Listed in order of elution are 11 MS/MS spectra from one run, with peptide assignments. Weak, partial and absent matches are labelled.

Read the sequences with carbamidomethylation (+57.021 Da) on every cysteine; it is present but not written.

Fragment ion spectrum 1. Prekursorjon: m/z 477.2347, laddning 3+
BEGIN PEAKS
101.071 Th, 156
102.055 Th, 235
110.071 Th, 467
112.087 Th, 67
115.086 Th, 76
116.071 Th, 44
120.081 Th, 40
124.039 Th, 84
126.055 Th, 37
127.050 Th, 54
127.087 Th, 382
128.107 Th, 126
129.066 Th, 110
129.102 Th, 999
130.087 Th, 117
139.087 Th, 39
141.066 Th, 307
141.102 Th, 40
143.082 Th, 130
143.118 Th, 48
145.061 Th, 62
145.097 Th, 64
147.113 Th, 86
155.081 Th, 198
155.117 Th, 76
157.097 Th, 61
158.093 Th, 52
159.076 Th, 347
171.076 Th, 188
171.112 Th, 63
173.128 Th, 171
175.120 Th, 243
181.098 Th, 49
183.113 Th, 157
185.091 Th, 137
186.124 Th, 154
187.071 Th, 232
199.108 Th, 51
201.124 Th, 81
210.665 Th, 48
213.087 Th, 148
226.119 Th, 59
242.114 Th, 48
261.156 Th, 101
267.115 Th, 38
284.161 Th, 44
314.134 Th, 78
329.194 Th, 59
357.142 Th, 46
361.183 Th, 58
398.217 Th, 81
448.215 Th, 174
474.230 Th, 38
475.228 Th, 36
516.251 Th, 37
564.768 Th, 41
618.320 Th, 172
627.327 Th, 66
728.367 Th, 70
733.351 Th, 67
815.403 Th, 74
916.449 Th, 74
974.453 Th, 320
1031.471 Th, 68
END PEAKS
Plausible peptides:
#1 VTTPDTSTTQHNK | secure, 99%
From protein: Proteoglycan 4 (PRG4, Q92954)
Fragment matches: immonium Q = 101.071; immonium H = 110.071; y1-H2O = 129.102; y1-NH3 = 130.087; y1 = 147.113; a2 = 173.128; b2-H2O = 183.113; b2 = 201.124; y2 = 261.156; b3-H2O = 284.161; int. TPD = 314.134; y3 = 398.217; y10^2 = 564.768; y5 = 627.327; y6 = 728.367; y7 = 815.403; y8 = 916.449; y9 = 1031.471

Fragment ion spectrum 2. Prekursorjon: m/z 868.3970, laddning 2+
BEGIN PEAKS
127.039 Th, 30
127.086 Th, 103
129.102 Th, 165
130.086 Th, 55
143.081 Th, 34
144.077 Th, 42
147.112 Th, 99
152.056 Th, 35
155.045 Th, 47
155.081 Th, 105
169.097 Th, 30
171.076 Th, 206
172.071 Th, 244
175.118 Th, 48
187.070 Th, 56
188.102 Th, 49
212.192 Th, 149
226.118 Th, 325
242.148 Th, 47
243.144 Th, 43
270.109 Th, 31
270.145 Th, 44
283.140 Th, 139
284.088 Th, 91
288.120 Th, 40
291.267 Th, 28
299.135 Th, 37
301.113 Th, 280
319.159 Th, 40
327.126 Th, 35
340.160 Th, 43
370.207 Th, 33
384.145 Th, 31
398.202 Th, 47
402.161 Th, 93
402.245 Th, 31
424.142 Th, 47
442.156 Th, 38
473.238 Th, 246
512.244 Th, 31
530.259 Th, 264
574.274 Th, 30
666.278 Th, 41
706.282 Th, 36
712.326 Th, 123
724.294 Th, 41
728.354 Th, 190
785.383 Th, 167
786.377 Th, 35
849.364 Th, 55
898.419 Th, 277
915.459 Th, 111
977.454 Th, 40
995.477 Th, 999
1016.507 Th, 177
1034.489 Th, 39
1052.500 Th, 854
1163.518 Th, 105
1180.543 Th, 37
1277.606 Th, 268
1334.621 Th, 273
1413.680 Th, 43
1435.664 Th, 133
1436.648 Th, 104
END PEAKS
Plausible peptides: unassigned

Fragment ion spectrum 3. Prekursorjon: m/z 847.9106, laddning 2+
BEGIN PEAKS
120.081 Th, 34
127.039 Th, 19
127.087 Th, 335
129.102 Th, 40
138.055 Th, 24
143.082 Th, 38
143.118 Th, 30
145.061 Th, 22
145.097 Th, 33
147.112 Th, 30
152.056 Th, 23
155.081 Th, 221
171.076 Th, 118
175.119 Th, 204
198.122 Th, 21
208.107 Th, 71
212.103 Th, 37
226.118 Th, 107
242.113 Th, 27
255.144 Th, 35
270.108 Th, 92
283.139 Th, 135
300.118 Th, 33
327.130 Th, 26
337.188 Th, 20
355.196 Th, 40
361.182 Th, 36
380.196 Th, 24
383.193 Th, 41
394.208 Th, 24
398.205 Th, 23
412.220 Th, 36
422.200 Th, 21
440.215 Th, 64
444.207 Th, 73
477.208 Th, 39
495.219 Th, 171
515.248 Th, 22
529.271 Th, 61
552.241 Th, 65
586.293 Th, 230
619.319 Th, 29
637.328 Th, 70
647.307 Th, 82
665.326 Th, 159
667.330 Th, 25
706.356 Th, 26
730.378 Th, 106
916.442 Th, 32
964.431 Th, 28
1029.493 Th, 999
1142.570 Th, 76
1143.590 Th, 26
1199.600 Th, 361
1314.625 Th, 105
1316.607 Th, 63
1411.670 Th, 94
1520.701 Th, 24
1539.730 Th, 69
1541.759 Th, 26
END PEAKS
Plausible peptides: not identified

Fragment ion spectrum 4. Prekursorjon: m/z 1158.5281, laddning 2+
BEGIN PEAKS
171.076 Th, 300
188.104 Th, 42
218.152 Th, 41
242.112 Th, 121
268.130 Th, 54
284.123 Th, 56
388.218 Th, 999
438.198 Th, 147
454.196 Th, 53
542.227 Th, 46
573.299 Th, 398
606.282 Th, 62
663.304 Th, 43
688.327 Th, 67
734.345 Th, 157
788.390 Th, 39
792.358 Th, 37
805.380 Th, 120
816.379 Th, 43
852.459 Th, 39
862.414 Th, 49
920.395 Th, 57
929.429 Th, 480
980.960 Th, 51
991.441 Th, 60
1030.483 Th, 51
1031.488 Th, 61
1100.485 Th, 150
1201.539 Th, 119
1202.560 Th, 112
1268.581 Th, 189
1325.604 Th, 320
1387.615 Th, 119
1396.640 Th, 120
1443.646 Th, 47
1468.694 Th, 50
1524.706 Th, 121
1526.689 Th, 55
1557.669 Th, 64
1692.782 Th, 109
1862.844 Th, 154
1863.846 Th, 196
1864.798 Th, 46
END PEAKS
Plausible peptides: unknown

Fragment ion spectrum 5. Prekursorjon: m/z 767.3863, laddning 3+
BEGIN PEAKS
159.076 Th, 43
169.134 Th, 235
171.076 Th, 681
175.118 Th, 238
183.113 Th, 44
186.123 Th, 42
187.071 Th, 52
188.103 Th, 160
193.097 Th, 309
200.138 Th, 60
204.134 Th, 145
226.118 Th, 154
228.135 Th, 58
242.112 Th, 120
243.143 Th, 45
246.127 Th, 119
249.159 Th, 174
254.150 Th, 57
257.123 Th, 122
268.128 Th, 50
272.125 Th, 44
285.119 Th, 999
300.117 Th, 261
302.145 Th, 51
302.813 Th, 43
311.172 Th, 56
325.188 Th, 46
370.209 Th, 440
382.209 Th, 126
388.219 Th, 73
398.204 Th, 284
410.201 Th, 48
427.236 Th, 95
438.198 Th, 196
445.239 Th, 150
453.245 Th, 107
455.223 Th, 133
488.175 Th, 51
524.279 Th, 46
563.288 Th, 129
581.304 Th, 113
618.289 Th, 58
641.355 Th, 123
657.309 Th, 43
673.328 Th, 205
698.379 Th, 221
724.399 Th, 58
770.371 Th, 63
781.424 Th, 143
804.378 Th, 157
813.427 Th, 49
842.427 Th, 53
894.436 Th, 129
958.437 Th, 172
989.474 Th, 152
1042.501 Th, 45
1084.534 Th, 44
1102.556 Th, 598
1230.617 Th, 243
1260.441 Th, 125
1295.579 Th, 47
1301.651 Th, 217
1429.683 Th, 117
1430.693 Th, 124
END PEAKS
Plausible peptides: unassigned

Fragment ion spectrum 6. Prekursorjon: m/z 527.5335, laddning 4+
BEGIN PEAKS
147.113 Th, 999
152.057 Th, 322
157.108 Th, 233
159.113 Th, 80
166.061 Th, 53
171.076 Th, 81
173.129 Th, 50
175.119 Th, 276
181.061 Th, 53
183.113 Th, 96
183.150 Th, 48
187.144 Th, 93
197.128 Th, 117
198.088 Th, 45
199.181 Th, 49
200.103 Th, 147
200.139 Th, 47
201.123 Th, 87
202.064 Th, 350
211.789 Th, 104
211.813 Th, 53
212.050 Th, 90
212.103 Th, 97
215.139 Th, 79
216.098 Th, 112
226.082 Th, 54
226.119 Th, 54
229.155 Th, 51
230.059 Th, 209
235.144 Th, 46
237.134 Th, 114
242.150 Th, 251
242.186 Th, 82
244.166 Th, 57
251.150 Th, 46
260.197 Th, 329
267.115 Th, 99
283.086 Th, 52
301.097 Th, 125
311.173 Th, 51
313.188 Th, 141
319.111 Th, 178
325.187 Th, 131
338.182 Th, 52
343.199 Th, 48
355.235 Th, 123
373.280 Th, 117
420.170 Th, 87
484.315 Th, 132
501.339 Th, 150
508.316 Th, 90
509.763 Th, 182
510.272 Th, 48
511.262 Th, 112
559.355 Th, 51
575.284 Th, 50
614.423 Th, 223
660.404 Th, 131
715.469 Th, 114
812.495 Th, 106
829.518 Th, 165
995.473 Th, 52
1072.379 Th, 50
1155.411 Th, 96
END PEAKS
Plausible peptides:
#1 RPPGRPGGGGEMENTLQLIK | probable, 90%
From protein: Olfactomedin-like protein 3 (OLFML3, Q9NRN5)
Fragment matches: y1 = 147.113; y3^2 = 187.144; int. PGG = 212.103; b2-NH3 = 237.134; y2-H2O = 242.186; y2 = 260.197; int. TLQ-H2O = 325.187; int. TLQ = 343.199; int. LQL = 355.235; y3 = 373.280; y4-NH3 = 484.315; y4 = 501.339; b11^2 = 509.763; b12^2 = 575.284; y5 = 614.423; y6 = 715.469; y7-NH3 = 812.495; y7 = 829.518

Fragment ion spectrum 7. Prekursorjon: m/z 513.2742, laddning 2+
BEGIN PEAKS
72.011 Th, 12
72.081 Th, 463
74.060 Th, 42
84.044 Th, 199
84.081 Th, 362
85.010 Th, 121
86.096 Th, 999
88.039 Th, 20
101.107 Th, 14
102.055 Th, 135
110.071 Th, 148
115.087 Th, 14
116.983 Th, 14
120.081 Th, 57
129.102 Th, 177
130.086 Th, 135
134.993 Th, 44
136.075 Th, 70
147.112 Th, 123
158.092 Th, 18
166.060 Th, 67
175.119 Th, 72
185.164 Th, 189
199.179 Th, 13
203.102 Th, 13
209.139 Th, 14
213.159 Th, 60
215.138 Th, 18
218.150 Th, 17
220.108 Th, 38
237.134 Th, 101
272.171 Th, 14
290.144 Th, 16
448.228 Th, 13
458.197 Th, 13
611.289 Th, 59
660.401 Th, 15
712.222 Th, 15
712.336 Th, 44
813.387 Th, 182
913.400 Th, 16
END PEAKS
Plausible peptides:
#1 VLTTYSWR | secure, 99%
From protein: Matrix metalloproteinase-23 (MMP23B, O75900)
Fragment matches: immonium V = 72.081; immonium T = 74.060; immonium L/I = 86.096; immonium Y = 136.075; y1-NH3 = 158.092; y1 = 175.119; a2 = 185.164; int. TT = 203.102; b2 = 213.159; int. LT = 215.138; y3 = 448.228; y4 = 611.289; y5 = 712.336; y6 = 813.387

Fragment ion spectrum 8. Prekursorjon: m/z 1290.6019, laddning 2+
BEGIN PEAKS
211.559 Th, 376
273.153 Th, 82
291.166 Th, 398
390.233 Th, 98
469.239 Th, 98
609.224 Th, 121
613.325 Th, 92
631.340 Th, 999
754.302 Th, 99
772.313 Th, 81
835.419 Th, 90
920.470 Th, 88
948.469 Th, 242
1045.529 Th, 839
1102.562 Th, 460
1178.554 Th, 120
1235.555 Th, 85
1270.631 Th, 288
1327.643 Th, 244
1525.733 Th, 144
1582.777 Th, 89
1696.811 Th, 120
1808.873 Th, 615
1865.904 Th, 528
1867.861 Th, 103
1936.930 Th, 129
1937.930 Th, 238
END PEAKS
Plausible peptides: not identified

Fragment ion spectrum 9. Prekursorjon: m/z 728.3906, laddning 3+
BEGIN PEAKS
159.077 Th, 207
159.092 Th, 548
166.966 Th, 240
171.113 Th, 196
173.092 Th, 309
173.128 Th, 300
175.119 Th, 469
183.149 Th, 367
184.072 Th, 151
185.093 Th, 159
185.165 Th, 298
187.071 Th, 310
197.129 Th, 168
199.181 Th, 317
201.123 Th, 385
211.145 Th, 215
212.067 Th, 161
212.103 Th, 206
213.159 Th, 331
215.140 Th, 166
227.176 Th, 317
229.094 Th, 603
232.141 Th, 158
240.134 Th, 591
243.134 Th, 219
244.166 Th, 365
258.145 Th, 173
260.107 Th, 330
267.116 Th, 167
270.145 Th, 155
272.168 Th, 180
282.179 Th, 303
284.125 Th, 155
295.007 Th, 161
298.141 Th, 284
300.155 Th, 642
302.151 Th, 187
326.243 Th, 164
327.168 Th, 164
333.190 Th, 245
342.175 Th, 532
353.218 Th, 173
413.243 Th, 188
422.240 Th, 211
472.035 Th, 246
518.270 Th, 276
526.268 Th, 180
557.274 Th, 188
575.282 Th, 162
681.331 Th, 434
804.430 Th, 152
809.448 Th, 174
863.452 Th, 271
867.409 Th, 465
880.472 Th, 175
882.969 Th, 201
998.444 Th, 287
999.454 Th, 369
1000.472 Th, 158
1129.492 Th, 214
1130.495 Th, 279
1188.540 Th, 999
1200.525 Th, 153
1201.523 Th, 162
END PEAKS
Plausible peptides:
#1 GEILVIIEKPEEQWWSAR | probable, 90%
From protein: Crk-like protein (CRKL, P46109)
Fragment matches: a2 = 159.077; immonium W = 159.092; y1 = 175.119; b2 = 187.071; b3 = 300.155; int. ILV = 326.243; y3 = 333.190; b4 = 413.243; y9 = 1188.540

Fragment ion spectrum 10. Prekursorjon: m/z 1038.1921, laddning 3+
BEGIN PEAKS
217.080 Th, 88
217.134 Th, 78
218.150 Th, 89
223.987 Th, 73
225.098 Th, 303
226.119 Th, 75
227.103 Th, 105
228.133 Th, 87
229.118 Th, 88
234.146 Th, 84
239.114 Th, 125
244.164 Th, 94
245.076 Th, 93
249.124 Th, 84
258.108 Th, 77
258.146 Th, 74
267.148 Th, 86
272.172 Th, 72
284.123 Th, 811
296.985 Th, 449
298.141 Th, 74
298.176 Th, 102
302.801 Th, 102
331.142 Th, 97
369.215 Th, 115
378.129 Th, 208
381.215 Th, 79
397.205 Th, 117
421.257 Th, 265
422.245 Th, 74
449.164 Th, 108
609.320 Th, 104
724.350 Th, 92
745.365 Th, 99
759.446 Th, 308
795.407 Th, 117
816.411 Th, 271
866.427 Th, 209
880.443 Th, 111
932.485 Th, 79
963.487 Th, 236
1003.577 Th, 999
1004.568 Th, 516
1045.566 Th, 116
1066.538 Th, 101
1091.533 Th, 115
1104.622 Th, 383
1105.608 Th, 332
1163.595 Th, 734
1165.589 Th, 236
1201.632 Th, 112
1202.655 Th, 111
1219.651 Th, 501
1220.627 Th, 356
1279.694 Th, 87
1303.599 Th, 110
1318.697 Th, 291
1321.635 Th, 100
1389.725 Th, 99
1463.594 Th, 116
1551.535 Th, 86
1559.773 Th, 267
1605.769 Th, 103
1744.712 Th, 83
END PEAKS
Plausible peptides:
#1 HPPVQWAFQETSVESAVDTPFPAGIFVR | probable, 90%
From protein: Retinoic acid receptor responder protein 2 (RARRES2, Q99969)
Fragment matches: int. PAG = 226.119; int. SAV = 258.146; y3 = 421.257; b6 = 745.365; y7 = 759.446; b7 = 816.411; b8 = 963.487; y9 = 1003.577; y20-H2O^2 = 1066.538; b9 = 1091.533; y10 = 1104.622; y11-H2O = 1201.632; y11 = 1219.651; b11-H2O = 1303.599; y12 = 1318.697; b11 = 1321.635; y13 = 1389.725

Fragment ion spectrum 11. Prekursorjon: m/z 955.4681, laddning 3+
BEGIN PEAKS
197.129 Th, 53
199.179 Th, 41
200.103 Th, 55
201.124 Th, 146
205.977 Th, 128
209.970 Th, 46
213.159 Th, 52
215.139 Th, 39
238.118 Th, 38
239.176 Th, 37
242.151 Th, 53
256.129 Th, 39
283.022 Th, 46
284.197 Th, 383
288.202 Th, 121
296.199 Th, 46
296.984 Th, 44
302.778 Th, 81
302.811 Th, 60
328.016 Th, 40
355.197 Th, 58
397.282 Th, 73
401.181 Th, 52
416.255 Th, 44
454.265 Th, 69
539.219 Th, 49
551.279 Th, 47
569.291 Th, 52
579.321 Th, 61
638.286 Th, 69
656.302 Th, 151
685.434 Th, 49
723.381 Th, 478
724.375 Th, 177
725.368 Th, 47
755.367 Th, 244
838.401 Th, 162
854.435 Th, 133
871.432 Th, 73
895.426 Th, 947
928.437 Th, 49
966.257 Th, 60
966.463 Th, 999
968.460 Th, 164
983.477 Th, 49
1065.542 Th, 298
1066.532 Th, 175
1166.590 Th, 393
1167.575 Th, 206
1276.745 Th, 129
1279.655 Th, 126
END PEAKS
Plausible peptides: no confident match

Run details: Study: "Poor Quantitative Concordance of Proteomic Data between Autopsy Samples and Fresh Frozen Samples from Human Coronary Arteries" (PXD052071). Species sampled: Homo sapiens. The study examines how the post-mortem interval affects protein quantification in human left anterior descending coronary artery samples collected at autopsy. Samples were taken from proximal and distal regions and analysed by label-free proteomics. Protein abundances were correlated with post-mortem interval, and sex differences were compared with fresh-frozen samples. Cleavage enzyme: trypsin. Mass spectrometer Q Exactive HF, fragmentation HCD.